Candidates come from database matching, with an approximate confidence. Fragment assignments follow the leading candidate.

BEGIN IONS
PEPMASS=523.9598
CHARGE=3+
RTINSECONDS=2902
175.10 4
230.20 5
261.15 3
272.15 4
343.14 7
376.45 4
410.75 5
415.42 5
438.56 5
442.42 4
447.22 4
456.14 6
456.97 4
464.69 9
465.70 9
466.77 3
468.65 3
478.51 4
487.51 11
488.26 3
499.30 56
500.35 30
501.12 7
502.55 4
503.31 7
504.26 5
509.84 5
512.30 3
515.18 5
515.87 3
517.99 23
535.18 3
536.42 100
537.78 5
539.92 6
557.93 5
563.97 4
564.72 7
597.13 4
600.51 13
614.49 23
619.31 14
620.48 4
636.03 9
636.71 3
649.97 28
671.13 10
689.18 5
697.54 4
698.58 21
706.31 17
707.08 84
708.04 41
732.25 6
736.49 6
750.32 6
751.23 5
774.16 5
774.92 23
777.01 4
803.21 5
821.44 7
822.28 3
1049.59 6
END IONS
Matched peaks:
- 175.10: y1
- 272.15: y2
- 410.75: y8++
- 499.30: y5
- 517.99: parent-H2O+++
- 536.42: b7++
- 557.93: y10++
- 564.72: b8++
- 614.49: b9++ or y11++
- 619.31: b3
- 620.48: b3 isotope
- 649.97: b10++
- 698.58: b11++
- 750.32: b4
- 821.44: b5
- 822.28: b5 isotope
Proposed peptide: (+229.16)-LLYMAIDGVAPR, carrying a sodium ion in place of a proton (+21.982 Da) at an undetermined site (strong)
Species: Homo sapiens
Observed mass: 1568.858 Da

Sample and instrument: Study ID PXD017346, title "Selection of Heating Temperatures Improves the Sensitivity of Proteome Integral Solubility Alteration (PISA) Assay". organism=Homo sapiens. Experimental condition: material: cell line lysate. Digestion of the proteins employed trypsin. Acquired on Orbitrap Fusion with CID. Fragment m/z values are accurate only to about 0.5.